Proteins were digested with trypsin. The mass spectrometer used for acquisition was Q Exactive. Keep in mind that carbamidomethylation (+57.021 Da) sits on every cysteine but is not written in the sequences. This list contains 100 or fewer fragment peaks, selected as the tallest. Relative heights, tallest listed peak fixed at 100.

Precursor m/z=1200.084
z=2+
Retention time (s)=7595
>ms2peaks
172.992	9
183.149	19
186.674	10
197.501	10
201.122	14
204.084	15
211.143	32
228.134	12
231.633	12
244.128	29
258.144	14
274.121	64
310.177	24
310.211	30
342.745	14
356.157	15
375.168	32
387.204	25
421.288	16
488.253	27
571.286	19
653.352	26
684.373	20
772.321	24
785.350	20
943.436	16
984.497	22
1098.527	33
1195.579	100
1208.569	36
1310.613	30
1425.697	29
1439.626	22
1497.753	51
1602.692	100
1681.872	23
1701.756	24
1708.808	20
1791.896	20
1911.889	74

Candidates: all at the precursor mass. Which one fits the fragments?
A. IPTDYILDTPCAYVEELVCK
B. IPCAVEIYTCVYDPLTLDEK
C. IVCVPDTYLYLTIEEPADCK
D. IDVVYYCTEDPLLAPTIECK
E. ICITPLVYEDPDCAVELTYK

Choice E, ICITPLVYEDPDCAVELTYK. Matching b and y ions: 1 for A, 1 for B, 0 for C, 0 for D and 12 for E.

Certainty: very strong
Ions assigned: 183.149 internal PL-CO, 211.143 internal PL, 274.121 b2, 310.177 y2, 310.211 internal PLV, 375.168 internal CIT, 387.204 b3, 488.253 b4, 653.352 y5, 1098.527 y9, 1195.579 y10, 1310.613 y11, 1439.626 y12, 1602.692 y13, 1701.756 y14, 1911.889 y16